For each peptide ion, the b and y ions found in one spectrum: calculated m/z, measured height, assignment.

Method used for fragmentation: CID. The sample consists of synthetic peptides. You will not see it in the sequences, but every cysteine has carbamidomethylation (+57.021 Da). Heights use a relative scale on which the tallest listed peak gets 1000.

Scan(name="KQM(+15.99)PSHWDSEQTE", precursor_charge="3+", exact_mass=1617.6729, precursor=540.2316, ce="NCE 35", msms=[(249.1081, 184, "y(2)"), (251.1281, 9, "b(4)^2"), (257.1608, 2, "b(2)"), (294.6441, 4, "b(5)^2"), (363.1736, 57, "b(6)^2"), (377.1667, 15, "y(3)"), (404.1962, 9, "b(3)"), (456.2133, 52, "b(7)^2"), (501.2490, 22, "b(4)"), (506.2093, 5, "y(4)"), (516.2068, 2, "y(8)^2"), (557.2427, 29, "b(9)^2"), (588.2810, 9, "b(5)"), (593.2413, 6, "y(5)"), (608.2493, 14, "y(10)^2"), (621.7640, 196, "b(10)^2"), (681.7670, 26, "y(11)^2"), (685.7933, 693, "b(11)^2"), (708.2682, 8, "y(6)"), (725.3399, 47, "b(6)"), (736.3171, 1000, "b(12)^2"), (745.7963, 80, "y(12)^2"), (894.3476, 10, "y(7)"), (911.4193, 1, "b(7)"), (1026.4462, 2, "b(8)"), (1031.4065, 1, "y(8)"), (1113.4781, 1, "b(9)"), (1118.4385, 1, "y(9)"), (1215.4912, 1, "y(10)"), (1242.5208, 1, "b(10)")])

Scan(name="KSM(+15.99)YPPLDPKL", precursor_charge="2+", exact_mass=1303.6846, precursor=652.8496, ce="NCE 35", msms=[(216.1343, 1, "b(2)"), (260.1969, 29, "y(2)"), (293.1840, 4, "y(5)^2"), (312.1465, 3, "b(5)^2"), (357.2496, 559, "y(3)"), (363.1697, 4, "b(3)"), (390.2367, 5, "y(7)^2"), (417.2149, 2, "b(7)^2"), (472.2766, 17, "y(4)"), (474.7284, 2, "b(8)^2"), (523.2548, 7, "b(9)^2"), (526.2330, 33, "b(4)"), (545.2861, 1, "y(9)^2"), (585.3607, 2, "y(5)"), (587.3022, 95, "b(10)^2"), (588.8021, 19, "y(10)^2"), (623.2858, 9, "b(5)"), (682.4134, 8, "y(6)"), (720.3385, 2, "b(6)"), (779.4662, 52, "y(7)"), (833.4226, 45, "b(7)"), (942.5295, 11, "y(8)"), (948.4495, 1000, "b(8)"), (1045.5023, 4, "b(9)"), (1089.5649, 5, "y(9)"), (1173.5973, 2, "b(10)"), (1176.5969, 29, "y(10)")])

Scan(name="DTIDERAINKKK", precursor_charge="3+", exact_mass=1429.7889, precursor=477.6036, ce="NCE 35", msms=[(147.1128, 64, "y(1)"), (202.1550, 9, "y(3)^2"), (217.0819, 92, "b(2)"), (259.1765, 30, "y(4)^2"), (275.2078, 47, "y(2)"), (330.1660, 83, "b(3)"), (351.2371, 29, "y(6)^2"), (365.6719, 45, "b(6)^2"), (401.1905, 86, "b(7)^2"), (403.3027, 77, "y(3)"), (445.1929, 331, "b(4)"), (457.7325, 670, "b(8)^2"), (493.8089, 167, "y(8)^2"), (514.7540, 55, "b(9)^2"), (517.3456, 54, "y(4)"), (551.3224, 1000, "y(9)^2"), (574.2355, 28, "b(5)"), (578.8015, 175, "b(10)^2"), (607.8644, 642, "y(10)^2"), (630.4297, 38, "y(5)"), (642.8489, 314, "b(11)^2"), (658.3882, 179, "y(11)^2"), (801.3737, 24, "b(7)"), (857.5679, 3, "y(7)"), (914.4578, 9, "b(8)"), (1156.5957, 9, "b(10)")])

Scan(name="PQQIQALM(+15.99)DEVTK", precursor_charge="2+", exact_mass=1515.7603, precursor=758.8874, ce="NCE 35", msms=[(226.1186, 209, "b(2)"), (248.1605, 113, "y(2)"), (347.2289, 115, "y(3)"), (354.1772, 660, "b(3)"), (426.2126, 9, "y(7)^2"), (467.2613, 474, "b(4)"), (476.2715, 370, "y(4)"), (525.7604, 14, "y(9)^2"), (582.3025, 27, "y(10)^2"), (591.2985, 259, "y(5)"), (595.3198, 359, "b(5)"), (646.3317, 21, "y(11)^2"), (666.3569, 308, "b(6)"), (710.3610, 100, "y(12)^2"), (738.3339, 490, "y(6)"), (779.4410, 177, "b(7)"), (851.4179, 605, "y(7)"), (922.4550, 974, "y(8)"), (926.4764, 115, "b(8)"), (1041.5034, 411, "b(9)"), (1050.5135, 1000, "y(9)"), (1163.5977, 659, "y(10)"), (1170.5459, 224, "b(10)"), (1269.6144, 221, "b(11)"), (1291.6562, 810, "y(11)"), (1370.6620, 102, "b(12)"), (1419.7148, 13, "y(12)")])

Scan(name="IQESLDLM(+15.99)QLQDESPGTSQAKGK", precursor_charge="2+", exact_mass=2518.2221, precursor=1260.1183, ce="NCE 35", msms=[(403.2664, 38, "y(4)"), (458.2245, 25, "b(4)"), (531.3250, 26, "y(5)"), (545.2804, 12, "y(11)^2"), (571.3086, 116, "b(5)"), (618.3569, 205, "y(6)"), (686.3356, 90, "b(6)"), (719.4046, 29, "y(7)"), (776.4261, 48, "y(8)"), (787.3945, 4, "y(15)^2"), (799.4196, 156, "b(7)"), (873.4789, 1000, "y(9)"), (917.4542, 148, "y(17)^2"), (946.4550, 106, "b(8)"), (960.5109, 611, "y(10)"), (1031.5096, 73, "y(19)^2"), (1074.5135, 234, "b(9)"), (1075.0258, 234, "y(20)^2"), (1089.5535, 804, "y(11)"), (1139.5470, 114, "y(21)^2"), (1158.5548, 4, "b(21)^2"), (1187.5977, 250, "b(10)"), (1203.5763, 232, "y(22)^2"), (1204.5804, 577, "y(12)"), (1315.6562, 251, "b(11)"), (1332.6390, 198, "y(13)"), (1430.6832, 349, "b(12)"), (1445.7230, 231, "y(14)"), (1559.7257, 165, "b(13)"), (1573.7816, 161, "y(15)"), (1646.7578, 157, "b(14)"), (1720.8170, 175, "y(16)"), (1833.9011, 218, "y(17)"), (1901.8798, 31, "b(17)"), (1948.9281, 91, "y(18)")])

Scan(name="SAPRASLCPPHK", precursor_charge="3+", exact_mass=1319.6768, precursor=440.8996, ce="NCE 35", msms=[(142.5895, 1, "y(2)^2"), (147.1128, 6, "y(1)"), (159.0764, 60, "b(2)"), (191.1159, 2, "y(3)^2"), (206.6188, 1, "b(4)^2"), (239.6423, 24, "y(4)^2"), (242.1373, 3, "b(5)^2"), (256.1292, 1, "b(3)"), (284.1717, 8, "y(2)"), (285.6534, 2, "b(6)^2"), (319.6576, 30, "y(5)^2"), (342.1954, 12, "b(7)^2"), (376.1996, 19, "y(6)^2"), (381.2245, 12, "y(3)"), (412.2303, 22, "b(4)"), (419.7156, 21, "y(7)^2"), (422.2107, 68, "b(8)^2"), (455.2342, 3, "y(8)^2"), (470.7371, 3, "b(9)^2"), (478.2773, 138, "y(4)"), (483.2674, 13, "b(5)"), (519.2635, 47, "b(10)^2"), (533.2847, 6, "y(9)^2"), (570.2994, 12, "b(6)"), (581.8111, 1000, "y(10)^2"), (587.7929, 25, "b(11)^2"), (617.3297, 18, "y(11)^2"), (638.3079, 35, "y(5)"), (683.3835, 25, "b(7)"), (751.3920, 5, "y(6)"), (843.4141, 8, "b(8)"), (909.4611, 1, "y(8)")])

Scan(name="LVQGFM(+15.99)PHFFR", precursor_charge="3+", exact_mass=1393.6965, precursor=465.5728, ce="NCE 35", msms=[(175.1190, 3, "y(1)"), (213.1598, 158, "b(2)"), (235.1315, 2, "y(3)^2"), (303.6610, 1, "y(4)^2"), (322.1874, 4, "y(2)"), (341.2183, 65, "b(3)"), (352.1874, 22, "y(5)^2"), (398.2398, 8, "b(4)"), (425.7051, 15, "y(6)^2"), (469.2558, 2, "y(3)"), (499.2393, 33, "y(7)^2"), (527.7500, 238, "y(8)^2"), (537.2655, 1, "b(9)^2"), (545.3082, 3, "b(5)"), (591.7793, 1000, "y(9)^2"), (606.3147, 1, "y(4)"), (610.7997, 1, "b(10)^2"), (641.3135, 45, "y(10)^2"), (692.3436, 2, "b(6)"), (703.3674, 24, "y(5)"), (850.4028, 2, "y(6)"), (997.4713, 1, "y(7)"), (1054.4927, 1, "y(8)")])

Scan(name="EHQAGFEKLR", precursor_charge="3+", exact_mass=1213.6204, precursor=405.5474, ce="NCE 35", msms=[(175.1190, 2, "y(1)"), (198.0873, 1, "b(3)^2"), (208.6526, 2, "y(3)^2"), (233.6059, 1, "b(4)^2"), (262.1166, 1, "b(5)^2"), (267.1088, 5, "b(2)"), (273.1739, 3, "y(4)^2"), (288.2030, 4, "y(2)"), (335.6508, 1, "b(6)^2"), (346.7081, 4, "y(5)^2"), (375.2189, 23, "y(6)^2"), (395.1674, 1, "b(3)"), (400.1721, 1000, "b(7)^2"), (410.7374, 30, "y(7)^2"), (416.2980, 6, "y(3)"), (464.2196, 1, "b(8)^2"), (466.2045, 38, "b(4)"), (474.7667, 53, "y(8)^2"), (520.7616, 1, "b(9)^2"), (523.2260, 1, "b(5)"), (543.2961, 2, "y(9)^2"), (545.3406, 5, "y(4)"), (670.2944, 1, "b(6)"), (692.4090, 1, "y(5)"), (749.4304, 1, "y(6)"), (799.3369, 1, "b(7)"), (820.4676, 1, "y(7)"), (948.5261, 1, "y(8)")])